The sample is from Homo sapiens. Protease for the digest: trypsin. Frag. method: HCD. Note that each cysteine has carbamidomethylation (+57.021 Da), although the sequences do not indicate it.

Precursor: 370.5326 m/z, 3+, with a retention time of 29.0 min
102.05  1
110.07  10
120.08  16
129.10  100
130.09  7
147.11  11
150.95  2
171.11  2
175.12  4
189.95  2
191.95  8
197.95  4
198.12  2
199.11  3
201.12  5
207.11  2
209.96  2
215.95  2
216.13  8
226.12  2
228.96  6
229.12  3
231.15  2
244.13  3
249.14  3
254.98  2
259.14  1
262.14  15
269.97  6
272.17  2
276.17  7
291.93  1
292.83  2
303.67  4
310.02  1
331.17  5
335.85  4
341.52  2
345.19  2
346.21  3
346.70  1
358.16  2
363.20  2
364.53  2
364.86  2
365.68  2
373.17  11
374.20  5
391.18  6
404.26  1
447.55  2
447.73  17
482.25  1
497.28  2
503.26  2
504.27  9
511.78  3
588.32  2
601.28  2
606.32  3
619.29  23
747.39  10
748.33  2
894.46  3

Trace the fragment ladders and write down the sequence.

The precursor ion (m/z 370.5326, charge 3+) has a neutral mass of 1108.576 Da.

Starting from water plus a proton (19.018), the y series reads from the C-terminus:
y1 147.11: +128.09 = K
y2 262.14: +115.03 = D
y3 391.18: +129.04 = E
y4 504.27: +113.09 = L/I
y5 619.29: +115.02 = D
y6 747.39: +128.10 = K
y7 894.46: +147.07 = F
Gap between the last y ion and the whole peptide (MH+): 215.12 = perhaps K + S (order unknown)

Take a proton (1.007) as the start and read the b series from the N-terminus:
b2 216.13: +215.12 = perhaps K + S (order unknown)
b3 363.20: +147.07 = F
b5 606.32: +243.12 = perhaps D + K, or G + W, or R + S (order unknown)

These singly charged ions give only part of the sequence: [gap 215.12]FKDLEDK. L is written for L/I.

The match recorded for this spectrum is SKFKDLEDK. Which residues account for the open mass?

The gap of 215.12 is SK, calculated 215.127.
Peptide mass: 1108.576 Da (calculated).

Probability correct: 0.99
Interpreted peaks: [(102.05, "immonium E"), (120.08, "immonium F"), (129.10, "y1-H2O"), (130.09, "y1-NH3"), (147.11, "y1"), (198.12, "b2-H2O"), (199.11, "b2-NH3"), (201.12, "internal DL-CO"), (216.13, "b2"), (229.12, "internal DL"), (244.13, "y2-H2O"), (262.14, "y2"), (276.17, "internal KF"), (303.67, "b5++"), (341.52, "y8+++"), (345.19, "b3-H2O"), (358.16, "internal DLE"), (363.20, "b3"), (364.53, "precursor-H2O+++"), (364.86, "precursor-NH3+++"), (365.68, "y6-NH3++"), (373.17, "y3-H2O"), (374.20, "y6++"), (391.18, "y3"), (447.73, "y7++"), (482.25, "b8++"), (503.26, "y8-NH3++"), (504.27, "y4"), (511.78, "y8++"), (588.32, "b5-H2O"), (601.28, "y5-H2O"), (606.32, "b5"), (619.29, "y5"), (747.39, "y6"), (894.46, "y7")]